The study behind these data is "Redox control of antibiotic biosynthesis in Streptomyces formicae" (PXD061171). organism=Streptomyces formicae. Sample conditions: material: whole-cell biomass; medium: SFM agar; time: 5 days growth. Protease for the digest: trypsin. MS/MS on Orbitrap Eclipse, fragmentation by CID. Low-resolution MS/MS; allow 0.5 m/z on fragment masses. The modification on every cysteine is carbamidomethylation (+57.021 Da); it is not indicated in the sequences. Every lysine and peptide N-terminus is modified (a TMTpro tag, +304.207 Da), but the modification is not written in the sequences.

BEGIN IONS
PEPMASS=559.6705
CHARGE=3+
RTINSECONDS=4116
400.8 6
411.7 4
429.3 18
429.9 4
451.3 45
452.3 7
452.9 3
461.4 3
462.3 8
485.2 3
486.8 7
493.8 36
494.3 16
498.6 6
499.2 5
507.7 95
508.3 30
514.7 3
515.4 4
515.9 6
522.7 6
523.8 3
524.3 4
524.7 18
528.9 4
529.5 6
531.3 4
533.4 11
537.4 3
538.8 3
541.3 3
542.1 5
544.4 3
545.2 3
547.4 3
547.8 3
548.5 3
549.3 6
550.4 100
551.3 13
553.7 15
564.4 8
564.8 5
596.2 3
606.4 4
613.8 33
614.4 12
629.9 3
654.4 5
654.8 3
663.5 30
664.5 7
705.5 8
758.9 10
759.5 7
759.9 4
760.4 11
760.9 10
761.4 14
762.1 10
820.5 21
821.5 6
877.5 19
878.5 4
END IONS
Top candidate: GPFVDGHLVK
Chance of being right: 0.99
Molecular formula: C66[13C]14H127N15[15N]4O19
Precursor error: -0.6 ppm
Backbone bonds with an ion: 7 of 9
Neutral mass: 1675.990 Da
Fragment matches: 429.3 is y5^2; 451.3 is y1; 452.3 is y1 isotope; 486.8 is y6^2; 507.7 is b7^2; 533.4 is y2-NH3; 550.4 is y2; 551.3 is y2 isotope; 553.7 is prec-H2O^3; 564.4 is b8^2; 606.4 is b3; 613.8 is b9^2; 663.5 is y3; 664.5 is y3 isotope; 705.5 is b4; 820.5 is b5; 821.5 is b5 isotope; 877.5 is b6; 878.5 is b6 isotope